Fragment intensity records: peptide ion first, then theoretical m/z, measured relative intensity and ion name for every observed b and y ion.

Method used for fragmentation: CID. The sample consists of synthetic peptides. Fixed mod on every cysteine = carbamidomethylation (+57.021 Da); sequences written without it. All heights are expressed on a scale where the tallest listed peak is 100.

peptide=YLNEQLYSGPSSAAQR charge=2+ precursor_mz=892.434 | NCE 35
277.155 1% b2+
303.178 4% y2+
374.215 9% y3+
387.199 1% y8++
391.198 3% b3+
430.715 1% y9++
445.252 9% y4+
520.240 6% b4+
532.284 9% y5+
619.316 2% y6+
648.299 14% b5+
697.339 1% y13++
716.369 45% y7+
754.360 13% y14++
761.383 25% b6+
773.390 81% y8+
810.902 1% y15++
860.422 100% y9+
924.446 19% b7+
1011.478 19% b8+
1023.485 87% y10+
1068.500 10% b9+
1136.569 32% y11+
1165.552 1% b10+
1252.584 3% b11+
1264.628 13% y12+
1339.616 5% b12+
1393.671 9% y13+
1410.654 6% b13+
1481.691 4% b14+
1507.714 2% y14+
1609.749 6% b15+
1620.798 1% y15+

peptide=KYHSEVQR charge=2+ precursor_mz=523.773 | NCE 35
175.119 14% y1+
266.148 2% y4++
292.166 21% b2+
303.178 7% y2+
323.153 1% b5++
372.687 3% b6++
378.193 93% y6++
402.246 20% y3+
429.224 31% b3+
436.717 7% b7++
459.725 93% y7++
531.289 13% y4+
618.321 94% y5+
645.299 10% b5+
744.367 7% b6+
755.379 100% y6+
872.426 13% b7+
918.443 55% y7+

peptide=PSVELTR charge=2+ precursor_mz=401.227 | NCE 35
175.119 3% y1+
185.092 30% b2+
276.167 11% y2+
284.160 7% b3+
309.184 1% y5++
352.701 1% y6++
389.251 24% y3+
413.203 9% b4+
518.293 62% y4+
526.287 4% b5+
617.362 100% y5+
627.335 2% b6+
704.394 66% y6+

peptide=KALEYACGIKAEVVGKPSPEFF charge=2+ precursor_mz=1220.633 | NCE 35
442.197 2% y3+
442.266 2% b4+
539.250 30% y4+
603.321 1% b11++
605.329 4% b5+
618.319 1% y11++
626.282 4% y5+
676.366 9% b6+
717.376 1% b13++
723.335 53% y6+
766.911 2% b14++
774.427 2% y14++
795.421 1% b15++
836.397 9% b7+
851.430 11% y7+
859.469 4% b16++
882.953 4% y16++
893.419 5% b8+
908.451 53% y8+
918.472 1% y17++
951.511 11% b18++
1000.003 7% y18++
1000.038 7% b19++
1006.503 49% b9+
1007.520 42% y9+
1064.525 35% y19++
1064.559 35% b20++
1106.588 18% y10+
1121.067 13% y20++
1134.598 17% b10+
1138.093 50% b21++
1156.585 14% y21++
1205.635 8% b11+
1235.631 7% y11+
1306.668 27% y12+
1334.677 25% b12+
1433.746 38% b13+
1434.763 51% y13+
1532.814 76% b14+
1547.847 4% y14+
1589.836 18% b15+
1604.868 15% y15+
1717.931 100% b16+
1764.899 14% y16+
1814.983 2% b17+
1835.936 11% y17+
1902.015 9% b18+
1998.999 8% y18+
1999.068 8% b19+

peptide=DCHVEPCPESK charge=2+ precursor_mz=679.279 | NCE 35
234.145 8% y2+
276.065 2% b2+
359.165 1% y6++
363.187 1% y3+
413.124 29% b3+
449.663 1% b7++
460.240 20% y4+
498.189 1% b8++
512.192 34% b4+
541.750 91% y9++
562.710 1% b9++
606.226 3% b10++
620.271 3% y5+
621.766 100% y10++
641.235 60% b5+
717.324 88% y6+
738.288 1% b6+
846.366 63% y7+
898.318 18% b7+
945.435 45% y8+
995.371 1% b8+
1082.494 10% y9+
1124.414 17% b9+
1211.446 4% b10+

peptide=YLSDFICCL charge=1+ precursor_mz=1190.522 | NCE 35
364.187 2% b3+
452.163 90% y3+
479.214 10% b4+
565.247 25% y4+
626.282 43% b5+
712.316 28% y5+
739.366 100% b6+
827.343 10% y6+
899.397 83% b7+
914.375 45% y7+
1027.459 4% y8+
1059.427 92% b8+

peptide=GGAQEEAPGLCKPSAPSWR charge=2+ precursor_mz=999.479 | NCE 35
314.146 2% b4+
361.198 1% y2+
443.188 4% b5+
448.230 1% y3+
545.283 19% y4+
572.231 3% b6+
599.780 1% b12++
601.311 1% y10++
616.320 4% y5+
643.268 9% b7+
678.348 11% y12++
691.822 2% b14++
703.352 7% y6+
713.867 12% y13++
727.341 2% b15++
740.321 5% b8+
775.867 5% b16++
778.388 6% y14++
797.342 6% b9+
800.405 78% y7+
819.383 3% b17++
910.427 26% b10+
912.423 6% b18++
928.500 17% y8+
942.457 5% y17++
1070.457 5% b11+
1088.531 22% y9+
1198.552 10% b12+
1201.615 6% y10+
1258.636 5% y11+
1295.605 2% b13+
1355.689 100% y12+
1382.637 2% b14+
1426.726 21% y13+
1453.674 13% b15+
1555.769 4% y14+
1637.759 1% b17+
1684.811 2% y15+
1823.838 1% b18+

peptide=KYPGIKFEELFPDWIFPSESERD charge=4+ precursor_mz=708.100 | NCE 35
210.098 1% y3++
229.811 1% b6+++
253.614 1% y4++
290.146 1% y2+
292.166 1% b2+
318.135 1% y5++
361.651 1% y6++
402.557 1% b10+++
410.178 28% y7++
419.188 1% y3+
446.240 1% b4+
451.580 1% b11+++
482.269 1% b8++
483.712 33% y8++
483.931 33% b12+++
506.221 5% y4+
540.254 1% y9++
559.324 1% b5+
584.299 11% b14+++
603.332 1% b10++
633.293 1% y10++
635.263 3% y5+
671.017 31% b16+++
676.866 5% b11++
687.419 1% b6+
722.295 8% y6+
725.392 1% b12++
732.379 2% b18+++
739.333 1% y12++
757.692 1% y18+++
775.393 1% b19+++
782.906 7% b13++
795.386 1% y19+++
804.403 2% b20+++
812.868 1% y13++
814.393 1% y20+++
819.348 55% y7+
834.487 1% b7+
847.418 1% b21+++
869.410 2% y14++
875.946 43% b14++
899.451 3% b22+++
901.099 3% y22+++
932.488 100% b15++
933.931 14% y15++
963.530 1% b8+
966.416 14% y8+
998.452 1% y16++
1006.022 55% b16++
1054.548 1% b17++
1079.500 1% y9+
1092.572 1% b9+
1162.586 1% b19++
1192.576 1% y19++
1205.656 1% b10+
1206.102 1% b20++
1265.580 1% y10+
1269.613 1% y21++
1270.623 1% b21++
1352.725 1% b11+
1380.607 1% y11+
1477.659 1% y12+
1564.805 1% b13+

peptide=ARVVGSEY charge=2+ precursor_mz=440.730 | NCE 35
182.081 53% y1+
228.146 3% b2+
242.156 1% b5++
285.672 1% b6++
311.124 7% y2+
327.214 8% b3+
350.193 12% b7++
398.156 3% y3+
405.211 4% y7++
426.282 31% b4+
455.177 10% y4+
483.304 5% b5+
554.246 5% y5+
570.336 27% b6+
653.314 6% y6+
699.378 100% b7+
809.415 1% y7+